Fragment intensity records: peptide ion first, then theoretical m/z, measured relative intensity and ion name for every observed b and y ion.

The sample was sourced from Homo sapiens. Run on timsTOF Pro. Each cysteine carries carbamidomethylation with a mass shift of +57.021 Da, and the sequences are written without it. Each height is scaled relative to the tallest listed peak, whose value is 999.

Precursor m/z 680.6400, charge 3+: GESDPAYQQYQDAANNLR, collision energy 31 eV
516.289: 999 = y4;
532.760: 923 = y9++;
557.220: 572 = b6;
587.326: 579 = y5;
658.363: 158 = y6;
720.284: 627 = b7;
773.390: 779 = y7;
826.395: 593 = y14++;
848.342: 351 = b8;
901.449: 758 = y8;
927.424: 627 = y16++;
976.401: 434 = b9;
1064.512: 331 = y9;
1192.571: 186 = y10

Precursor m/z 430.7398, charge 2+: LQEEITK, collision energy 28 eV
248.160: 905 = y2;
371.193: 787 = b3;
490.287: 400 = y4;
500.235: 999 = b4;
619.330: 961 = y5;
747.388: 300 = y6

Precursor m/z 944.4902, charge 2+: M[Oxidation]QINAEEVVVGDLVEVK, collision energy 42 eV
375.224: 999 = y3;
474.292: 421 = y4;
587.376: 378 = y5;
702.403: 430 = y6;
759.425: 359 = y7;
858.493: 645 = y8;
957.562: 870 = y9;
1056.630: 469 = y10;
1314.715: 469 = y12

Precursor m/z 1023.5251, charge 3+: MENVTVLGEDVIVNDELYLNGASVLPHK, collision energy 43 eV
261.090: 999 = b2;
375.133: 859 = b3;
381.224: 606 = y3;
494.309: 446 = y4;
575.249: 659 = b5;
593.377: 773 = y5;
674.318: 533 = b6;
680.409: 293 = y6;
751.446: 373 = y7;
787.402: 639 = b7;
808.468: 393 = y8

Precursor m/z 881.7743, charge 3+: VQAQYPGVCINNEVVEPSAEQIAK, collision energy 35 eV
459.293: 801 = y4;
590.293: 336 = b5;
687.346: 557 = b6;
843.436: 488 = b8;
843.457: 610 = y8;
972.500: 793 = y9;
1027.515: 999 = y19++;
1071.568: 640 = y10;
1170.636: 473 = y11

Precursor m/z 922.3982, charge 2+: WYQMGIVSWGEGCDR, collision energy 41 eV
350.150: 677 = b2;
478.208: 370 = b3;
609.249: 634 = b4;
636.241: 444 = y5;
666.270: 190 = b5;
693.262: 407 = y6;
779.354: 433 = b6;
879.341: 270 = y7;
965.455: 925 = b8;
966.373: 999 = y8;
1065.442: 608 = y9;
1235.547: 132 = y11;
1366.588: 159 = y12;
1494.646: 275 = y13

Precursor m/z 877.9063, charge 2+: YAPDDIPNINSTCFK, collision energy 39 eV
454.212: 379 = y3;
555.260: 41 = y4;
562.214: 575 = b5;
675.298: 225 = b6;
756.334: 199 = y6;
869.419: 349 = y7;
886.394: 297 = b8;
983.461: 180 = y8;
1080.514: 999 = y9;
1193.598: 289 = y10;
1308.625: 225 = y11;
1423.652: 199 = y12